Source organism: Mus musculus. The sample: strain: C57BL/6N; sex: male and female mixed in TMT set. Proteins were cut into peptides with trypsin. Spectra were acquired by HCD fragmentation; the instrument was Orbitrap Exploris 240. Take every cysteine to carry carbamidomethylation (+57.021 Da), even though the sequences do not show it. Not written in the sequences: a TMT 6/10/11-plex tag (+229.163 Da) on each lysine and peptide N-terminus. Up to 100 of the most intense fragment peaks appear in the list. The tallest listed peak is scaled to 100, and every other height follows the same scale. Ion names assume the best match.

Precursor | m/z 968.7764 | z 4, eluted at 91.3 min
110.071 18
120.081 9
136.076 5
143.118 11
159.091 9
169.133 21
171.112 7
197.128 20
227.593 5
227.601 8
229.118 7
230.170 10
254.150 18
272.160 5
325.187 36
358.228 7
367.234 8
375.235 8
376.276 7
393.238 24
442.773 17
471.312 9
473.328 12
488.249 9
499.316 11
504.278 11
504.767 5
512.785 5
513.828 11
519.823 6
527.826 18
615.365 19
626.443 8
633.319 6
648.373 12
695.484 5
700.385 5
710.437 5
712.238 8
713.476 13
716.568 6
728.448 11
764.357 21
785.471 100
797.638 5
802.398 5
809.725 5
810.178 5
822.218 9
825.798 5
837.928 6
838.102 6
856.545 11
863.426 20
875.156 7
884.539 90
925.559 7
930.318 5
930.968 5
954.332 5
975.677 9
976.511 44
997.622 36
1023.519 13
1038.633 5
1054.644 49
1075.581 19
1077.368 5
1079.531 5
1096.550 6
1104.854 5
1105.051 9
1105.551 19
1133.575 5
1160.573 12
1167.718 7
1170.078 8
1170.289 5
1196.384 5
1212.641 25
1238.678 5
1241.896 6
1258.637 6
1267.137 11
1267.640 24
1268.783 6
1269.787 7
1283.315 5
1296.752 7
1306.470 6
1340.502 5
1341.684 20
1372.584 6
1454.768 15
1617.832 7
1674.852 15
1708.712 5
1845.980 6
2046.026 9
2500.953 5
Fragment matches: {"b6+": 785.47, "b7+": 884.54, "b9+": 1054.64, "y8+": 976.51, "PVQ internal": 325.19, "b8+": 997.62, "y10+": 1212.64, "y23++ 13C": 1267.64, "y6+": 764.36, "PV-CO internal": 169.13, "y7+": 863.43, "y11+": 1341.68, "PV internal": 197.13, "y9+": 1075.58, "y20++ 13C": 1105.55, "b4+": 615.37, "imm. H": 110.07, "GIT-H2O internal": 254.15, "y14+": 1674.85, "y12+": 1454.77, "y19++": 1023.52, "y21-NH3++": 1160.57, "a7+": 856.55, "LG-CO internal": 143.12, "y23++": 1267.14, "b5+": 728.45, "y4+": 504.28, "intact tag": 230.17, "y19+": 2046.03, "PVQY internal": 488.25, "y20++": 1105.05, "b2+": 471.31, "y3+": 375.24, "b10+": 1167.72, "b1+": 358.23, "y13+": 1617.83, "LG internal": 171.11, "b11+ 13C": 1269.79, "y23-NH3++": 1258.64, "y5+": 633.32, "b11+": 1268.78, "y14++": 837.93, "b5-H2O+": 710.44, "GIT internal": 272.16, "imm. Y": 136.08}
Peptide candidates:
* QLGSLGVLGITAPVQYGGSGLGYLEHVLVMEEISR [confident, 99%]
Chemical formula: C171[13C]4H284N43[15N]O52S
Calculated monoisotopic mass: 3871.0757 Da
Error: +0.2 ppm
Matched intensity: 68%
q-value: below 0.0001